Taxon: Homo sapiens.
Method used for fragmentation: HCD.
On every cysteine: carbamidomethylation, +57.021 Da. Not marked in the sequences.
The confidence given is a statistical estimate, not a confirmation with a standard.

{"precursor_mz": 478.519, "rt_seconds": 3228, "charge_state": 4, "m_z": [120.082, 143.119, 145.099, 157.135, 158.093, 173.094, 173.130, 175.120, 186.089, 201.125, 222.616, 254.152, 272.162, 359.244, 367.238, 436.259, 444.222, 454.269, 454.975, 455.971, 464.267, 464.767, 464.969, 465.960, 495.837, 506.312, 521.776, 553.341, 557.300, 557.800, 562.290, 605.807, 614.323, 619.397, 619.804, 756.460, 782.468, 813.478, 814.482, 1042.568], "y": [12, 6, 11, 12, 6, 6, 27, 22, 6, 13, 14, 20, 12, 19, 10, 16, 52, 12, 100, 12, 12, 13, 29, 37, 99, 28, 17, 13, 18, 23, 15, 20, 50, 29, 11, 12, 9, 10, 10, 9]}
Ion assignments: 175.120 = y1 +R; 359.244 = y3 +AL; 506.312 = y4 +F; 619.397 = y5 +L; 756.460 = y6 +H; 813.478 = y7 +G; 464.267 = y8++ +N; 521.776 = y9++ +D; 557.300 = y10++ +A; 614.323 = y11++ +N; 272.162 = b3 +LAS; 158.093 = y1-NH3; 605.807 = y11-NH3++; 254.152 = b3-H2O; 367.238 = b4-H2O; 553.341 = b6-H2O; 157.135 = a2; 120.082 = imm F; 464.767 = y8++ iso1; 557.800 = y10++ iso1
Candidate peptides:
#1 LASLVSINADNGHLFALR: 99%
PTMs: none | Matched intensity: 42% | Precursor neutral mass: 1910.047 Da